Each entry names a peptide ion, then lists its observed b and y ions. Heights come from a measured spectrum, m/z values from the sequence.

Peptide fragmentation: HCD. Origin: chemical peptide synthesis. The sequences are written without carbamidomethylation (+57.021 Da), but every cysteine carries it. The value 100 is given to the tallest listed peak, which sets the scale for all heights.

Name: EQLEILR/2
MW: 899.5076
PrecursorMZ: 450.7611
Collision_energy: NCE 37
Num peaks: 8
175.119 83 y1
258.108 13 b2
288.203 58 y2
371.193 2 b3
401.287 88 y3
530.330 99 y4
643.414 100 y5
771.472 3 y6

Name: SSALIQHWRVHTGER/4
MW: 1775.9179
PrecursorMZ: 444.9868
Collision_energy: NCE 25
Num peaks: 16
175.071 13 b2
175.119 2 y1
246.108 2 b3
393.204 3 y9+++
427.733 3 y7++
435.890 3 y10+++
462.231 2 y4
473.585 21 y11+++
511.280 37 y12+++
520.773 11 y8++
534.959 100 y13+++
563.969 38 y14+++
589.302 18 y9++
653.332 21 y10++
709.874 16 y11++
766.416 4 y12++

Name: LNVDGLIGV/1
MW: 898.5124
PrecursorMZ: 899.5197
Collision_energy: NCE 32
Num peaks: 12
175.108 2 y2
228.134 57 b2
288.192 15 y3
327.203 17 b3
401.276 2 y4
442.230 19 b4
499.251 62 b5
573.324 1 y6
612.335 100 b6
672.393 2 y7
725.419 21 b7
782.441 4 b8

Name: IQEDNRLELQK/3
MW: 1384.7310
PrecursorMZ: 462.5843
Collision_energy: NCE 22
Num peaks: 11
147.113 2 y1
242.150 17 b2
371.193 1 b3
388.255 2 y3
450.767 24 y7++
486.219 4 b4
499.749 1 b8++
508.280 6 y8++
572.801 100 y9++
636.831 72 y10++
998.490 1 b8

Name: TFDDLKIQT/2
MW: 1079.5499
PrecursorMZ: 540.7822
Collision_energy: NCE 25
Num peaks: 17
120.066 14 y1
248.124 6 y2
249.123 73 b2
361.208 4 y3
364.150 16 b3
479.177 8 b4
481.253 14 b8++
489.303 14 y4
490.258 10 y8++
592.261 6 b5
602.387 14 y5
717.414 17 y6
720.356 3 b6
832.441 100 y7
833.440 39 b7
961.499 8 b8
979.509 4 y8

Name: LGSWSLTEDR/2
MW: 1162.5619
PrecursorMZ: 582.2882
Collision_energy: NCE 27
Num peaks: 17
171.113 19 b2
175.119 7 y1
258.145 15 b3
290.146 9 y2
419.188 11 y3
444.224 4 b4
453.719 7 y7++
497.235 6 y8++
520.236 42 y4
525.746 1 y9++
531.256 3 b5
633.320 37 y5
644.340 1 b6
720.352 100 y6
906.432 24 y7
993.464 17 y8
1050.485 28 y9

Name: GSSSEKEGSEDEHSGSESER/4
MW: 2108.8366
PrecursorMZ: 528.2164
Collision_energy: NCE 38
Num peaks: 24
145.061 22 b2
175.119 21 y1
304.162 3 y2
391.194 23 y3
444.694 25 y8++
509.215 10 y9++
520.236 9 y4
554.899 6 y15+++
566.729 12 y10++
607.268 13 y5
626.924 6 y17+++
631.250 6 y11++
655.935 6 y18+++
664.290 54 y6
674.766 9 y12++
703.277 30 y13++
751.322 100 y7
762.326 1 b8
767.798 19 y14++
831.846 11 y15++
888.381 18 y8
896.367 1 y16++
1017.423 6 y9
1132.450 5 y10

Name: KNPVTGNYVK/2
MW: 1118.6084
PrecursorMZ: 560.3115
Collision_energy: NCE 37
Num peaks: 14
147.113 19 y1
243.145 27 b2
246.181 11 y2
409.245 8 y3
439.243 13 y8++
523.287 8 y4
580.309 23 y5
681.357 53 y6
711.378 8 b7
780.425 15 y7
874.442 8 b8
877.478 100 y8
973.510 2 b9
991.521 15 y9

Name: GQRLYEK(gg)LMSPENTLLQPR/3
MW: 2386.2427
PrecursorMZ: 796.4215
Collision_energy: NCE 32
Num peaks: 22
175.119 10 y1
272.172 21 y2
342.188 7 b3
400.230 13 y3
455.272 8 b4
495.262 14 b7++
513.314 26 y4
534.296 23 y9++
618.336 15 b5
626.398 15 y5
727.446 20 y6
747.378 48 b6
841.489 33 y7
970.532 21 y8
989.516 16 b7
1067.584 100 y9
1102.600 17 b8
1154.616 54 y10
1233.641 19 b9
1285.657 22 y11
1320.673 17 b10
1398.741 8 y12

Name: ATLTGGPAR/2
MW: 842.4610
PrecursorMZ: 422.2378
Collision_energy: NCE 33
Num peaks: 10
173.092 16 b2
175.119 8 y1
279.653 1 y6++
343.209 5 y3
387.224 2 b4
400.230 13 y4
457.252 73 y5
558.299 100 y6
671.383 42 y7
772.431 2 y8

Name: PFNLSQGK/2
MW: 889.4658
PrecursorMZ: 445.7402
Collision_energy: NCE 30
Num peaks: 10
147.113 14 y1
204.134 20 y2
245.128 32 b2
332.193 11 y3
359.171 24 b3
419.225 42 y4
472.255 4 b4
532.309 23 y5
646.352 100 y6
793.420 82 y7

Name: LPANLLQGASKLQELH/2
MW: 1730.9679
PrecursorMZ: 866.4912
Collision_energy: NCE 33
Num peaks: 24
156.077 100 y1
211.144 9 b2
269.161 23 y2
282.181 5 b3
396.224 34 b4
398.203 7 y3
509.308 20 b5
526.262 4 y4
622.392 6 b6
639.346 3 y5
725.904 3 y13++
732.414 3 b14++
750.451 5 b7
767.441 4 y6
809.949 12 y15++
854.473 5 y7
982.532 21 y9
1110.590 8 y10
1206.720 3 b12
1223.674 15 y11
1336.758 4 y12
1450.801 3 y13
1521.838 4 y14
1576.906 5 b15